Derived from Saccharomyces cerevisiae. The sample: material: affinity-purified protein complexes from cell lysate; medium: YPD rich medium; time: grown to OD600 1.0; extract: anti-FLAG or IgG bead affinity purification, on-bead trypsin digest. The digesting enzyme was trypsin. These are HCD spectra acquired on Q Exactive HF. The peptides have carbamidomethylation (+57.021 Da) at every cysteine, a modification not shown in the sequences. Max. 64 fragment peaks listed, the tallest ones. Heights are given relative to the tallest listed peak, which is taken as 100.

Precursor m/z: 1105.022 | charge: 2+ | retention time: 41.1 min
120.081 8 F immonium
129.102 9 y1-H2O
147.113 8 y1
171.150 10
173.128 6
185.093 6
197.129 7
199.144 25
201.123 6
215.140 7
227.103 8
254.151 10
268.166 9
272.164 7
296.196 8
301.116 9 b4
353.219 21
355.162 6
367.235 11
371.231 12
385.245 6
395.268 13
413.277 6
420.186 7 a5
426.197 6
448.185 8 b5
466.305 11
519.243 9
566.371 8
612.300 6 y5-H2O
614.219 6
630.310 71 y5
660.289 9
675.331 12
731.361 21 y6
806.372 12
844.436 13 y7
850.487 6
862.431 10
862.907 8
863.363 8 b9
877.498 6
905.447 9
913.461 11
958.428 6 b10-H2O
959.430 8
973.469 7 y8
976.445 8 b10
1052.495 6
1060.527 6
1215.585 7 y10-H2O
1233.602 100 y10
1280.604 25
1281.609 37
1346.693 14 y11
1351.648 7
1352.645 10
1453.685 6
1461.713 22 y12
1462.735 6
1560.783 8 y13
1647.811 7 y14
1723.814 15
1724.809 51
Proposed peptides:
  GGDAFNSVDIPYELTPEEQK (99%)
Modifications: none | Chemical formula: C97H145N23O36 | Monoisotopic mass: 2208.0223 Da | Matched intensity: 42% | Protein match: IML2-like protein YKR018C (YKR018C, P36114) | Protein's organism: Saccharomyces cerevisiae | Neutral mass: 2208.029 Da | Residues the ladder does not order: G1-A4, P11-Y12, P16-Q19